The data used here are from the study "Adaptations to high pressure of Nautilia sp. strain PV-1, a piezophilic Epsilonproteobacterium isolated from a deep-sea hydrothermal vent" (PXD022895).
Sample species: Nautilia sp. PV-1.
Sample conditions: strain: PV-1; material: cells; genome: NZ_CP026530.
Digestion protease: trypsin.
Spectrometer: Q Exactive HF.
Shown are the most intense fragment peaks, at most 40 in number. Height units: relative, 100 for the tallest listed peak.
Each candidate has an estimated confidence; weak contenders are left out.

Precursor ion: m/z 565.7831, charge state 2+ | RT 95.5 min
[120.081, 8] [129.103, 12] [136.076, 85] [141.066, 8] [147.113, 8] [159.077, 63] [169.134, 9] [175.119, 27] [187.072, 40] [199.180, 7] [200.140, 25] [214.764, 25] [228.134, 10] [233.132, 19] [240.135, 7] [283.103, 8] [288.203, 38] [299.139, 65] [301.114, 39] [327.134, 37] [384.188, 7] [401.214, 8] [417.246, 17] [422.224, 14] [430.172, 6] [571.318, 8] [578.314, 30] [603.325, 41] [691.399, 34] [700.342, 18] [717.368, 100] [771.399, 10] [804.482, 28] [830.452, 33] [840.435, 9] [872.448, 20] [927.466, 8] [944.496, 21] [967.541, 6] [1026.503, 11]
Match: DANINWELR (secure)
Intensity explained: 51%; Cleavages seen: 7 of 8; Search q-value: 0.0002; Precursor neutral mass: 1129.552 Da; Residues the ladder does not order: D1-A2
Peak labels: a2 159.08 | y1 175.12 | b2 187.07 | int. NI-CO 200.14 | int. NI 228.13 | b3-H2O 283.10 | y2 288.20 | b3 301.11 | y3 417.25 | int. NWE 430.17 | y4 603.33 | y5-NH3 700.34 | y5 717.37 | y6 830.45 | y7-NH3 927.47 | y7 944.50